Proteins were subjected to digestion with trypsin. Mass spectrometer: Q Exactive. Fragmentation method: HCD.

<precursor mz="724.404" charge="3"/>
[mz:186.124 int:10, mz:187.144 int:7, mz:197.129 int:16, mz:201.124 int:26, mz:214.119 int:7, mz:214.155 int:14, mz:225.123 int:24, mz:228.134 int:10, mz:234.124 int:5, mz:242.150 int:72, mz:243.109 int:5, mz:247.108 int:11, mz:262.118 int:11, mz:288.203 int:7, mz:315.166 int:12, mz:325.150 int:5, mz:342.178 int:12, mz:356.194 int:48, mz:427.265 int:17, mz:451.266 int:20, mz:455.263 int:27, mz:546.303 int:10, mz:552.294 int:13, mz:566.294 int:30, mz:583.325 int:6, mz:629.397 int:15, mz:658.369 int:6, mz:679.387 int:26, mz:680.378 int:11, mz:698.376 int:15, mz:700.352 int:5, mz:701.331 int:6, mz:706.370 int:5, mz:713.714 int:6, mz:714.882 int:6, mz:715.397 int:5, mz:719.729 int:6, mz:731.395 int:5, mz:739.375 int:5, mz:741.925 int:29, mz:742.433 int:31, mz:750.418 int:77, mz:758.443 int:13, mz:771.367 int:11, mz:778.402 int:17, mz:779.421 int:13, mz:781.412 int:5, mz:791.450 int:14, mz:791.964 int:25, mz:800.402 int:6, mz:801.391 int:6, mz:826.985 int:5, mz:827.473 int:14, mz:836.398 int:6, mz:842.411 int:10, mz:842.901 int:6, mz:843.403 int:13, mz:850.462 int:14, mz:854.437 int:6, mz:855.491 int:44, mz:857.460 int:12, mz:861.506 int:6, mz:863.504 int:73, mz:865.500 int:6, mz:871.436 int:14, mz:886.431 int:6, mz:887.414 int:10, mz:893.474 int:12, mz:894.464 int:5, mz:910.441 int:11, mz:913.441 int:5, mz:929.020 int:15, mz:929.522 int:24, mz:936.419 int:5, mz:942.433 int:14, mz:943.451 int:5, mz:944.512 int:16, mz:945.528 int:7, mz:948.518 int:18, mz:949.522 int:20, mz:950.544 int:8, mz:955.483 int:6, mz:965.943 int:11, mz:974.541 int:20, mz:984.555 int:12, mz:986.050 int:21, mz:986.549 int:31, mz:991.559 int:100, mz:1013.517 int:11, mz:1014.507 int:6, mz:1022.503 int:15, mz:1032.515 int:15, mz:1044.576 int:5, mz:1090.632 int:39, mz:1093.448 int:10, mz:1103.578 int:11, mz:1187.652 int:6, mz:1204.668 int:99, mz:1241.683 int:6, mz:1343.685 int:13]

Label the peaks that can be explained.
546.303 = y5, 742.433 = y7, 984.555 = y9, 1241.683 = y12, 741.925 = y15++, 791.450 = y16++, 826.985 = y17++, 855.491 = y18++, 929.020 = y19++, 986.050 = y20++, 201.124 = b2, 315.166 = b3, 1187.652 = b13, 658.369 = b14++, 715.397 = b15++, 800.402 = b9-NH3, 929.522 = y19++ isotope, 986.549 = y20++ isotope

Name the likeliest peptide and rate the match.
SLNFGAVGALSGIKNPVSVANR [0.99]

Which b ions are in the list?
b2, b3, b13, b14 and b15.

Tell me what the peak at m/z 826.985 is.
The ion y17++ accounts for m/z 826.985: the last 17 residues (AVGALSGIKNPVSVANR), charge 2+.